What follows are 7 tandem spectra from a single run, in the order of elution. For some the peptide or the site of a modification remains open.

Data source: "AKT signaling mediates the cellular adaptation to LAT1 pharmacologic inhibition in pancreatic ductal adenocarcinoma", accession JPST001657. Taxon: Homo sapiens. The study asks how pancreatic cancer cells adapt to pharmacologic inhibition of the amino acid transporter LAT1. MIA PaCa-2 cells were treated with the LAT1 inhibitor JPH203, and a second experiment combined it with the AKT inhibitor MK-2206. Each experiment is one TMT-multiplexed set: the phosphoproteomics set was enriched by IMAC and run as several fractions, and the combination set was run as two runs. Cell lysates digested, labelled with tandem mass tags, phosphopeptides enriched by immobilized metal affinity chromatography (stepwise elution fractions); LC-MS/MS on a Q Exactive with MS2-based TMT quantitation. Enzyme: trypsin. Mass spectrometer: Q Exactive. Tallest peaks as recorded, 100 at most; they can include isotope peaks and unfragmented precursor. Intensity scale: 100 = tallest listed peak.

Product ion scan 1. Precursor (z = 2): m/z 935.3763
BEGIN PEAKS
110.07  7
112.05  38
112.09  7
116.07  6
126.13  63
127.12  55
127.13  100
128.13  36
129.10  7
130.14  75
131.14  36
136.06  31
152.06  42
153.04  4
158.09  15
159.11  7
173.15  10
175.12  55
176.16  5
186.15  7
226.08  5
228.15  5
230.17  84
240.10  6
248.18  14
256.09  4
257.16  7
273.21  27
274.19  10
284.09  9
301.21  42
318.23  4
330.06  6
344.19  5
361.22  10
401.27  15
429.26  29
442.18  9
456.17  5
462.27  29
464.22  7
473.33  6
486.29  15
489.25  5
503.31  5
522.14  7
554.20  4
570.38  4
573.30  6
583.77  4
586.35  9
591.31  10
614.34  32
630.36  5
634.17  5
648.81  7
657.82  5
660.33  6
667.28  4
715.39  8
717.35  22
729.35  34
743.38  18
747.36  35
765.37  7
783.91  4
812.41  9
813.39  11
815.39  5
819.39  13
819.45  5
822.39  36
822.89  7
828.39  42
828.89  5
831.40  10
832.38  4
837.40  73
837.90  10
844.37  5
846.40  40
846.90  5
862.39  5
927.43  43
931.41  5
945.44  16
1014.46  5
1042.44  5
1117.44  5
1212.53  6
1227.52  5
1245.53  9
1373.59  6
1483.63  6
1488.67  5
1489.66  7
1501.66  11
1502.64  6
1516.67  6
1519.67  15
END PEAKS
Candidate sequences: {"(tmt)-AQGQES(ph)DSS(ph)ETSVR": "fairly confident"}
Chemical formula: C64[13C]4H115N20[15N]O36P2
Calculated mass: 1868.7393 Da
Precursor mass error: -0.7 ppm
Matched intensity: 55%
Fragment annotation:
112.09 → immonium R-NH3
126.13 → reporter ion
127.12 → reporter ion
127.13 → reporter ion
128.13 → reporter ion
130.14 → reporter ion
131.14 → reporter ion
158.09 → y1-NH3
175.12 → y1
230.17 → intact tag
257.16 → y2-NH3
273.21 → a1
274.19 → y2
301.21 → b1
344.19 → y3-NH3
361.22 → y3
401.27 → a2
429.26 → b2
462.27 → y4
486.29 → b3
573.30 → y5-H2O
586.35 → a4
591.31 → y5
614.34 → b4
660.33 → y6-H3PO4
715.39 → a5
743.38 → b5
747.36 → y7-H3PO4
812.41 → b6-H3PO4
862.39 → y8-H3PO4
927.43 → b7-H3PO4
1014.46 → b8-H3PO4

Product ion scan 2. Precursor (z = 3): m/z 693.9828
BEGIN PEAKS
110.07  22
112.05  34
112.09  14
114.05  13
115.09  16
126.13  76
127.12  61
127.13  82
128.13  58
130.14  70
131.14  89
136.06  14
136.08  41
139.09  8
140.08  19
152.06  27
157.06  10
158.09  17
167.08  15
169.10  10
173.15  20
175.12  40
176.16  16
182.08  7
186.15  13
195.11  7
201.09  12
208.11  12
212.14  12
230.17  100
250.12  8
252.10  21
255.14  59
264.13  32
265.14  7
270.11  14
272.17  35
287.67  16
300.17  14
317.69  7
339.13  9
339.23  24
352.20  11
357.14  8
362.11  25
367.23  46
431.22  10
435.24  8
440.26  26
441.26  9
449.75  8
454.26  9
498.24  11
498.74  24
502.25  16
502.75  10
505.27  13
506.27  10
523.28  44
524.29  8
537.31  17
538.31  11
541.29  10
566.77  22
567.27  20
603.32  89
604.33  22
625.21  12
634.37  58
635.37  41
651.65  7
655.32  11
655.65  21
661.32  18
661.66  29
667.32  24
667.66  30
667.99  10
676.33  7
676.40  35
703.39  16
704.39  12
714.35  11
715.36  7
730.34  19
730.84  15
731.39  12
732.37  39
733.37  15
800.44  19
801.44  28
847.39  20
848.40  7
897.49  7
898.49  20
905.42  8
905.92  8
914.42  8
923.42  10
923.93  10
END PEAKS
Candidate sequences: {"(tmt)-HSS(ph)PTEERDEPAYPR": "fairly confident", "(tmt)-HSSPT(ph)EERDEPAYPR": "doubtful"}
Same sequence; the site is what is uncertain.
Chemical formula: C82[13C]4H132N24[15N]O33P
Calculated mass: 2078.9262 Da
Precursor mass error: +0.2 ppm
Matched intensity: 56%
Fragment annotation (first sequence):
110.07 → immonium H
112.09 → immonium R-NH3
126.13 → reporter ion
127.12 → reporter ion
127.13 → reporter ion
128.13 → reporter ion
130.14 → reporter ion
131.14 → reporter ion
136.08 → immonium Y
158.09 → y1-NH3
175.12 → y1
230.17 → intact tag
255.14 → y2-NH3
272.17 → y2
339.23 → a1
367.23 → b1
435.24 → y3
454.26 → b2
502.25 → y8 2+
502.75 → y8 2+ 13C
523.28 → b3-H3PO4
524.29 → b3-H3PO4 13C
566.77 → y9 2+
567.27 → y9 2+ 13C
603.32 → y5
604.33 → y5 13C
661.32 → p-H3PO4 3+
661.66 → p-H3PO4 3+ 13C
714.35 → y6-H2O
715.36 → y6-H2O 13C
730.34 → y12 2+
730.84 → y12 2+ 13C
732.37 → y6
733.37 → y6 13C
847.39 → y7
848.40 → y7 13C

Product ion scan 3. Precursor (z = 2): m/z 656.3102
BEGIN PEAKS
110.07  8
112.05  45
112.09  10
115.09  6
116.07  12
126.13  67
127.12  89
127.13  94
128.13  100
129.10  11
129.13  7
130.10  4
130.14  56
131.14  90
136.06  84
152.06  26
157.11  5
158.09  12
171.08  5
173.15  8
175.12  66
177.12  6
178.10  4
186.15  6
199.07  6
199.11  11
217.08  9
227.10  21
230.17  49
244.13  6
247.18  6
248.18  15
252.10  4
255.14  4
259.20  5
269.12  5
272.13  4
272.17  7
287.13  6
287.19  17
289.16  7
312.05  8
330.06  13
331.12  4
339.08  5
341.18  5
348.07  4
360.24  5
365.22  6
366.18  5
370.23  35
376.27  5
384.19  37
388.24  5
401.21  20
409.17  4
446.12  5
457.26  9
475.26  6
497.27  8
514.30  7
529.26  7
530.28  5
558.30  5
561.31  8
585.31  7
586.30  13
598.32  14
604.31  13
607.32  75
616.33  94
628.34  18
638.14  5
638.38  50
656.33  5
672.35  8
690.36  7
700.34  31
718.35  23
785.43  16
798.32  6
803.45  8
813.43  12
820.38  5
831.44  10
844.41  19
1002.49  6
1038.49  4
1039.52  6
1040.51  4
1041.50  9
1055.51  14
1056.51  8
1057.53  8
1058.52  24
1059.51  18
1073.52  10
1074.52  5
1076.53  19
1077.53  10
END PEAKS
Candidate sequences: {"(tmt)-GT(ph)SENLPER": "confident"}
Chemical formula: C48[13C]4H88N14[15N]O22P
Calculated mass: 1310.6071 Da
Precursor mass error: -0.9 ppm
Matched intensity: 54%
Fragment annotation:
112.09 → immonium R-NH3
126.13 → reporter ion
127.12 → reporter ion
127.13 → reporter ion
128.13 → reporter ion
129.13 → reporter ion
130.14 → reporter ion
131.14 → reporter ion
157.11 → y1-H2O
158.09 → y1-NH3
175.12 → y1
230.17 → intact tag
259.20 → a1
287.13 → y2-NH3
287.19 → b1
331.12 → internal-SEN
370.23 → b2-H3PO4
384.19 → y3-NH3
401.21 → y3
457.26 → b3-H3PO4
497.27 → y4-NH3
514.30 → y4
586.30 → b4-H3PO4
607.32 → p-H3PO4 2+
628.34 → y5
700.34 → b5-H3PO4
798.32 → b5
813.43 → b6-H3PO4
844.41 → y7
1039.52 → b8-H3PO4

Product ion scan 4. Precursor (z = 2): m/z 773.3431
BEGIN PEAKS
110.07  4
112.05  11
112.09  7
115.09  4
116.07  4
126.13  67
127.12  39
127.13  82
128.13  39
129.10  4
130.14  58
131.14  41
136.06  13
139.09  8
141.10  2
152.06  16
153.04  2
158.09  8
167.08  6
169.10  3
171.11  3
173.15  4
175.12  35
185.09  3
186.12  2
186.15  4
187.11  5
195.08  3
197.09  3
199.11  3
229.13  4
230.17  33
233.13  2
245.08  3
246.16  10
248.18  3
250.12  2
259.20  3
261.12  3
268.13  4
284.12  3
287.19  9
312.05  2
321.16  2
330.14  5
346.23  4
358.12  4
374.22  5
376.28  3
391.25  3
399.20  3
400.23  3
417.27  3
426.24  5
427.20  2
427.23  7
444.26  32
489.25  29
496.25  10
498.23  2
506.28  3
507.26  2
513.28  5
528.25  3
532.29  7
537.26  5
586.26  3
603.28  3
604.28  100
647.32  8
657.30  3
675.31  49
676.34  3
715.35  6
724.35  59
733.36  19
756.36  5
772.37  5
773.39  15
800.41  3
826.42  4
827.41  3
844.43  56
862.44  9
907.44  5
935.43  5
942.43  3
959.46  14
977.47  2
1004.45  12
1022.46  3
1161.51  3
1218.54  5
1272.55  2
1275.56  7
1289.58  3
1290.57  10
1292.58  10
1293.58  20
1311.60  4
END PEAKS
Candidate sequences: {"(tmt)-GSDDAPYS(ph)PTAR": "confident"}
Chemical formula: C59[13C]4H98N16[15N]O26P
Calculated mass: 1544.6711 Da
Precursor mass error: +0.3 ppm
Matched intensity: 73%
Fragment annotation:
112.09 → immonium R-NH3
126.13 → reporter ion
127.12 → reporter ion
127.13 → reporter ion
128.13 → reporter ion
130.14 → reporter ion
131.14 → reporter ion
141.10 → internal-AP-CO
158.09 → y1-NH3
169.10 → internal-AP
171.11 → internal-PT-CO
175.12 → y1
199.11 → internal-PT
229.13 → y2-NH3
230.17 → intact tag
233.13 → internal-PY-CO
246.16 → y2
259.20 → a1
261.12 → internal-PY
284.12 → internal-DAP
287.19 → b1
346.23 → a2
374.22 → b2
426.24 → y4-H2O
427.23 → y4-NH3
444.26 → y4
489.25 → b3
513.28 → y5-H3PO4
586.26 → b4-H2O
604.28 → b4
647.32 → a5
657.30 → b5-H2O
675.31 → b5
676.34 → y6-H3PO4
724.35 → p-H3PO4 2+
844.43 → y8-H3PO4
907.44 → a7
935.43 → b7
959.46 → y9-H3PO4
1004.45 → b8-H3PO4
1161.51 → y11-H3PO4

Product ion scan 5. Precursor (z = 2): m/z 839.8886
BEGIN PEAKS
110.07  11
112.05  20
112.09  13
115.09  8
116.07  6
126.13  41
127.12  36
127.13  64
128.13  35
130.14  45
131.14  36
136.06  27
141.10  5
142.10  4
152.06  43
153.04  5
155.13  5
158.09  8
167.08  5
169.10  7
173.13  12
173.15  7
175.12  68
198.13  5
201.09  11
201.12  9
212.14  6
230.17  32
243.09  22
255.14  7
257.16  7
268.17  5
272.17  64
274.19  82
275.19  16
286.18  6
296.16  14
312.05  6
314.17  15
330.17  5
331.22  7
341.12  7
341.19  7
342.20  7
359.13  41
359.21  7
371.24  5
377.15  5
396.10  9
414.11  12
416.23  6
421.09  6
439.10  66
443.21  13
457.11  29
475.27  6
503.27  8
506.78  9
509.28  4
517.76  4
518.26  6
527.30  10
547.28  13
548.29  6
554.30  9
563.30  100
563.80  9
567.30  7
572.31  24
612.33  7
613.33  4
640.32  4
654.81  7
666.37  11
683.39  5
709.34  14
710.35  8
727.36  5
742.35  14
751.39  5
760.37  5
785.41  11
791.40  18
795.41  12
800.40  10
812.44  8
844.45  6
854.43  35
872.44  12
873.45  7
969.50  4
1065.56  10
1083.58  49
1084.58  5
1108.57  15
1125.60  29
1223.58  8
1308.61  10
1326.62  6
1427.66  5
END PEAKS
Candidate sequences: {"(tmt)-EGSHS(ph)PLDSADVR": "confident"}
Chemical formula: C63[13C]4H109N19[15N]O28P
Calculated mass: 1677.7562 Da
Precursor mass error: +3.8 ppm
Matched intensity: 40%
Fragment annotation:
110.07 → immonium H
112.09 → immonium R-NH3
126.13 → reporter ion
127.12 → reporter ion
127.13 → reporter ion
128.13 → reporter ion
130.14 → reporter ion
131.14 → reporter ion
158.09 → y1-NH3
175.12 → y1
230.17 → intact tag
257.16 → y2-NH3
274.19 → y2
275.19 → y2 13C
331.22 → a1
359.21 → b1
416.23 → b2
475.27 → a3
503.27 → b3
517.76 → b8-H3PO4 2+
547.28 → y5
548.29 → y5 13C
612.33 → a4
613.33 → a4 13C
640.32 → b4
709.34 → b5-H3PO4
710.35 → b5-H3PO4 13C
854.43 → y8-H2O
872.44 → y8
873.45 → y8 13C

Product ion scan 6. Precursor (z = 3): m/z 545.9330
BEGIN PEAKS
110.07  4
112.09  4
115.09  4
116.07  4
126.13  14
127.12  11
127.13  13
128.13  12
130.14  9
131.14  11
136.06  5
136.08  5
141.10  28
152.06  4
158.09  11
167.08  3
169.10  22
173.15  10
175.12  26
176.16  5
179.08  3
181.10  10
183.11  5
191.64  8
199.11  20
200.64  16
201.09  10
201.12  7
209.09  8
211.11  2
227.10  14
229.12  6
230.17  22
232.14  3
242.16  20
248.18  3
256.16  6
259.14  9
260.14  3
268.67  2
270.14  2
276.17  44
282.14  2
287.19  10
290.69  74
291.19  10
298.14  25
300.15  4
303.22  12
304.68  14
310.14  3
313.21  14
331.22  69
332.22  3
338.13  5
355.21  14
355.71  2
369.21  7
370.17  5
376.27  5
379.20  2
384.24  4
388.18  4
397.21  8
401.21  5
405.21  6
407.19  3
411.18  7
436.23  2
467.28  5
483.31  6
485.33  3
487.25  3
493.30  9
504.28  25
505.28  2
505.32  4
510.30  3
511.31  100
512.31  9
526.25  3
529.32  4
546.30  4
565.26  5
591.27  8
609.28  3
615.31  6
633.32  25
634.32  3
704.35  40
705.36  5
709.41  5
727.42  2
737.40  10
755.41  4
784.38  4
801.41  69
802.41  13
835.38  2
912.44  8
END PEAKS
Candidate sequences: {"(tmt)-T(ph)PTPEPAEVETR": "leaning", "(tmt)-TPT(ph)PEPAEVETR": "doubtful"}
Same sequence; the site is what is uncertain.
Fragment annotation (first sequence):
112.09 → immonium R-NH3
126.13 → reporter ion
127.12 → reporter ion
127.13 → reporter ion
128.13 → reporter ion
130.14 → reporter ion
131.14 → reporter ion
141.10 → internal-PA-CO
158.09 → y1-NH3
169.10 → internal-PA
175.12 → y1
181.10 → internal-PT-H2O
199.11 → internal-PT
201.09 → internal-AE
201.12 → internal-EV-CO
209.09 → internal-PE-H2O
211.11 → internal-EV-H2O
227.10 → internal-PE
229.12 → internal-EV
230.17 → intact tag
259.14 → y2-NH3
260.14 → y2-NH3 13C
276.17 → y2
282.14 → internal-AEV-H2O
298.14 → internal-EPA
300.15 → internal-AEV
388.18 → y3-NH3
397.21 → internal-PAEV
401.21 → y7 2+
405.21 → y3
411.18 → b1
487.25 → y4-NH3
504.28 → y4
505.28 → y4 13C
511.31 → b3-H3PO4
512.31 → b3-H3PO4 13C
526.25 → internal-PAEVE
591.27 → b3-H2O
609.28 → b3
615.31 → y5-H2O
633.32 → y5
634.32 → y5 13C
704.35 → y6
705.36 → y6 13C
737.40 → b5-H3PO4
784.38 → y7-NH3
801.41 → y7
802.41 → y7 13C
835.38 → b5
912.44 → y8-H2O

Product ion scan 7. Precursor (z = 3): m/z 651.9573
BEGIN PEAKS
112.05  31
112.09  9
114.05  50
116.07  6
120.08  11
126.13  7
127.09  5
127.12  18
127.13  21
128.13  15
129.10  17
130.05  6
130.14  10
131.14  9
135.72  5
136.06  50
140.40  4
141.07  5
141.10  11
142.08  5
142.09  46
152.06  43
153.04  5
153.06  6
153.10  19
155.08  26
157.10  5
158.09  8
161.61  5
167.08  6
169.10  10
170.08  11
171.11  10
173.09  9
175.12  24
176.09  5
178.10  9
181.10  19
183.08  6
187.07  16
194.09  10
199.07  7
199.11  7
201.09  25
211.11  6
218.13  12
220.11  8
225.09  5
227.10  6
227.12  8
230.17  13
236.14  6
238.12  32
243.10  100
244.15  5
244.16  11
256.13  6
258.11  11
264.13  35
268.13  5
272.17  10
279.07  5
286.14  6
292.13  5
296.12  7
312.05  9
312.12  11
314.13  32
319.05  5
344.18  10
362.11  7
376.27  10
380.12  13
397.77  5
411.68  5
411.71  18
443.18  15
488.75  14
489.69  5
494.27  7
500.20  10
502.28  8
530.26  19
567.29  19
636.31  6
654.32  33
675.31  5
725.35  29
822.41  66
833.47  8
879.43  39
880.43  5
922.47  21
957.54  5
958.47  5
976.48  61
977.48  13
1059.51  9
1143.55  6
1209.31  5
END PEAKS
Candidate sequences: {"(ac)-AEAEGVPTT(ph)PGPASGSTFR": "confident"}
Chemical formula: C80H125N22O33P
Calculated mass: 1952.8517 Da
Precursor mass error: -0.8 ppm
Matched intensity: 63%
Fragment annotation:
112.09 → immonium R-NH3
114.05 → b1
120.08 → immonium F
126.13 → reporter ion
127.09 → internal-PG-CO
127.12 → reporter ion
127.13 → reporter ion
128.13 → reporter ion
129.10 → internal-GV-CO
130.14 → reporter ion
131.14 → reporter ion
141.10 → internal-PA-CO
155.08 → internal-PG
157.10 → internal-GV
158.09 → y1-NH3
169.10 → internal-PA
171.11 → internal-PT-CO
173.09 → internal-EA-CO
175.12 → y1
181.10 → internal-PT-H2O
183.08 → internal-EA-H2O
187.07 → internal-EG
199.11 → internal-PT
201.09 → internal-EA
225.09 → b2-H2O
238.12 → internal-PAS-H2O
243.10 → b2
256.13 → internal-PAS
258.11 → internal-AEG
279.07 → internal-T(ph)P
286.14 → a3
296.12 → b3-H2O
314.13 → b3
362.11 → internal-PTT(ph)-H2O
380.12 → internal-PTT(ph)
411.71 → y8 2+
443.18 → b4
488.75 → y10 2+
500.20 → b5
530.26 → y11-H3PO4 2+
567.29 → y5
636.31 → y6-H2O
654.32 → y6
725.35 → y7
822.41 → y8
879.43 → y9
880.43 → y9 13C
958.47 → y10-H2O
976.48 → y10
977.48 → y10 13C
1059.51 → y11-H3PO4